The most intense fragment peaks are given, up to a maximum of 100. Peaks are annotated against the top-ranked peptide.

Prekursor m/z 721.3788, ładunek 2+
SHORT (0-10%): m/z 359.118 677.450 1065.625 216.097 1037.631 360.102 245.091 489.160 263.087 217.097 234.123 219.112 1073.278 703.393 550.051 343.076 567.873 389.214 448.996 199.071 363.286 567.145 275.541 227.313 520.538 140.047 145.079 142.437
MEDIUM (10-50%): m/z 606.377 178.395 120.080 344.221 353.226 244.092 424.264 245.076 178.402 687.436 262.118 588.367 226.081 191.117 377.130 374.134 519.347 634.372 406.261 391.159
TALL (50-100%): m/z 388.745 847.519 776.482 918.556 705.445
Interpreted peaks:
imm. F 120.08
AF-28 internal 191.12
NE-28 internal 216.10
AF internal 219.11
NE-18 internal 226.08
FN-28 internal 234.12
NE internal 244.09
y2-18 245.08
FN internal 262.12
y2 263.09
y3-18 359.12
y3-17 360.10
y3 377.13
FNE internal 391.16
b1 406.26
b2 519.35
b3-18 588.37
b3 606.38
a4 677.45
b4-18 687.44
b4 705.45
b5 776.48
b6 847.52
b7 918.56
a8 1037.63
b8 1065.63
Peptide candidates:
1) [TMTpro]-TLSVAAAFNED | very high
PTMs: a TMTpro tag on the N-terminus
Formula: C57[13C]7H101N13[15N]2O22
Theoretical neutral mass: 1440.7421 Da
Bond coverage: 9 of 10
Protein: PEST proteolytic signal-containing nuclear protein (PCNP, Q8WW12)
Residues: 106-116
Species: Homo sapiens
Specificity: one end was not made by the enzyme

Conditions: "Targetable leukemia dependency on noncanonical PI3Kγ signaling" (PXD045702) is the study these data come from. Biological source: Homo sapiens. The sample: extract: phosphopeptide enrichment (Fe-NTA). The proteins underwent trypsin digestion. MS2 spectra: HCD, acquired on Orbitrap Fusion Lumos.